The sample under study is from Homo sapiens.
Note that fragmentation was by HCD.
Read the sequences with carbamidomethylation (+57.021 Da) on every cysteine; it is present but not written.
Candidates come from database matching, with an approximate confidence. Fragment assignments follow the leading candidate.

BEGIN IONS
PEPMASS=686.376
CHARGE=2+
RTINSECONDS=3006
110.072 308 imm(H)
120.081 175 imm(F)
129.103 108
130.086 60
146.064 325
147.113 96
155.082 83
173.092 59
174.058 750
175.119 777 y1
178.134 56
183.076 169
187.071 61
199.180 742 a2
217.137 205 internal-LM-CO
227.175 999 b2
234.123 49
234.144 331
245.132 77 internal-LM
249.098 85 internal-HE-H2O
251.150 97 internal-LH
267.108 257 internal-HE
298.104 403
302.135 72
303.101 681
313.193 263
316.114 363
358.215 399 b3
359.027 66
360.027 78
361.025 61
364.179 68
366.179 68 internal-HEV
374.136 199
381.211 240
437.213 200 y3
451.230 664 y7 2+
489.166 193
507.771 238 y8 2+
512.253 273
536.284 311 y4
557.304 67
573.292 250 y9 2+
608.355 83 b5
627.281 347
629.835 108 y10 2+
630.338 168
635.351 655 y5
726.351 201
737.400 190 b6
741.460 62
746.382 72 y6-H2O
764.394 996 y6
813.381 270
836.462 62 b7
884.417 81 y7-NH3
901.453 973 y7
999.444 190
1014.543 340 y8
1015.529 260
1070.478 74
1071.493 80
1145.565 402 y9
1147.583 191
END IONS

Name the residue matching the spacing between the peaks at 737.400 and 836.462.
It works out to 99.062, which fits valine (V) (residue mass 99.068).

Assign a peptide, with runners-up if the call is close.
- ILMLHEVVFDR (firm, 99%)